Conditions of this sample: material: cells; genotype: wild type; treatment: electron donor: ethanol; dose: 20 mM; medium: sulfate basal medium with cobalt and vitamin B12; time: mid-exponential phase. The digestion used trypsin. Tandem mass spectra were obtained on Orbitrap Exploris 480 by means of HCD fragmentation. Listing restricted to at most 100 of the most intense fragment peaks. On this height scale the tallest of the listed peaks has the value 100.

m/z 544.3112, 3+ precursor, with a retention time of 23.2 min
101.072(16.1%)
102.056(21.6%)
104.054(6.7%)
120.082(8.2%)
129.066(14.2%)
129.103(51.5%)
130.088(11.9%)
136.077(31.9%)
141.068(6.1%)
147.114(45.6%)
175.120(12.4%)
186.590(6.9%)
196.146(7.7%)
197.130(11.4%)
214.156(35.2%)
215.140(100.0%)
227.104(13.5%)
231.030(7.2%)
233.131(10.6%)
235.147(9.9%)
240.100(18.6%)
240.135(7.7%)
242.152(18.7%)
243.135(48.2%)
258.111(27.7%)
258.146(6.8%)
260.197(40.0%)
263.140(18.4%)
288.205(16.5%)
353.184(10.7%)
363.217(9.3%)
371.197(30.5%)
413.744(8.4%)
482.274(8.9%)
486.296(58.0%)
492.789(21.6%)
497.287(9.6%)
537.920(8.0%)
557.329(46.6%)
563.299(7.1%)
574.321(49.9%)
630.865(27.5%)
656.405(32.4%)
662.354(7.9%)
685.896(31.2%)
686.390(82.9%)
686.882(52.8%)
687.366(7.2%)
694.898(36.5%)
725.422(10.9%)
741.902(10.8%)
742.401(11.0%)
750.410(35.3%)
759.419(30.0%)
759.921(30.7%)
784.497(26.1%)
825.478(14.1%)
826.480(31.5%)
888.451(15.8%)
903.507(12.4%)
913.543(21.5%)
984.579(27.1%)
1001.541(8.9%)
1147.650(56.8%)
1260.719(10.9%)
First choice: LEQIYAEKVAPELK
Est. probability: 99%
PTMs: none | Chemical formula: C75H123N17O23 | Theoretical neutral mass: 1629.8978 Da | Error: +8.6 ppm | Explained intensity: 76% | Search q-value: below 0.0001 | Protein match: Large ribosomal subunit protein uL5 (rplE, A0A4P6HML8) | Position in protein: 4-17 | Order not shown by the fragments: P11-E12
Ion assignments:
101.072 → imm(Q)
102.056 → imm(E)
129.103 → y1-H2O
130.088 → y1-NH3
136.077 → imm(Y)
147.114 → y1
214.156 → internal-QI-CO
215.140 → a2
227.104 → internal-PE
240.100 → internal-EQ-H2O
240.135 → internal-EK-H2O
242.152 → internal-QI
243.135 → b2
258.111 → internal-EQ
258.146 → internal-EK
260.197 → y2
353.184 → b3-H2O
371.197 → b3
486.296 → y4
492.789 → y9++
557.329 → y5
574.321 → y10++
630.865 → y11++
656.405 → y6
685.896 → y12-H2O++
686.390 → y12-NH3++
694.898 → y12++
750.410 → y13-H2O++
759.419 → y13++
759.921 → y13++ isotope
784.497 → y7
913.543 → y8
984.579 → y9
1147.650 → y10
1260.719 → y11